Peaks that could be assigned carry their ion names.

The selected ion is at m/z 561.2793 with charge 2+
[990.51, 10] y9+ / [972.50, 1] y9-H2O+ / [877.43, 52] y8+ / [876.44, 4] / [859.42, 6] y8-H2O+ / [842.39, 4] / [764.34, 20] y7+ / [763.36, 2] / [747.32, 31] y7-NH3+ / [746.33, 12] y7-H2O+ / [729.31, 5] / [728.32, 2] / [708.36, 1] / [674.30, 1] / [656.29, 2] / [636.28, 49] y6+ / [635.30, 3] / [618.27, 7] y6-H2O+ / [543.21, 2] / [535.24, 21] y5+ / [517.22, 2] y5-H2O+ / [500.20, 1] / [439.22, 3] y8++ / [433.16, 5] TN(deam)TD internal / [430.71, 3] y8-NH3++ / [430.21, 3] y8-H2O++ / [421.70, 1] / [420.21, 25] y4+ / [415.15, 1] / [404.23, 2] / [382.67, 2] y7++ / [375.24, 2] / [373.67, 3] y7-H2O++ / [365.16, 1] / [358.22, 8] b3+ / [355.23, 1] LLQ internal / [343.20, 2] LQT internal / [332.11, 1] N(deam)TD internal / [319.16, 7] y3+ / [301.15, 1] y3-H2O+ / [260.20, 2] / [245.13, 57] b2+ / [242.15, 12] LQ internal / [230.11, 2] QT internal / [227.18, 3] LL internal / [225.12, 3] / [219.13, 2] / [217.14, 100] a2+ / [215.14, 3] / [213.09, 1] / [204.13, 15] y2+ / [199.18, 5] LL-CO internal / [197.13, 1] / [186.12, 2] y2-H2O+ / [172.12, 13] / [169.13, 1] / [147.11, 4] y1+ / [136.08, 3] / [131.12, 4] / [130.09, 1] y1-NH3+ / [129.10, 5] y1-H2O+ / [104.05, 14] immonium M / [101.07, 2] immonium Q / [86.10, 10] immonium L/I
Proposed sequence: MLLQTN(deam)TDGK 99%
Theoretical neutral mass: 1120.5434 Da; Matched intensity: 89%; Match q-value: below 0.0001; Precursor neutral mass: 1120.544 Da

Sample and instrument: Derived from Prevotella intermedia ATCC 25611 = DSM 20706. Experimental condition: strain: ATCC 25611. The enzyme used for digestion was trypsin. Spectra were acquired on Orbitrap Fusion Lumos.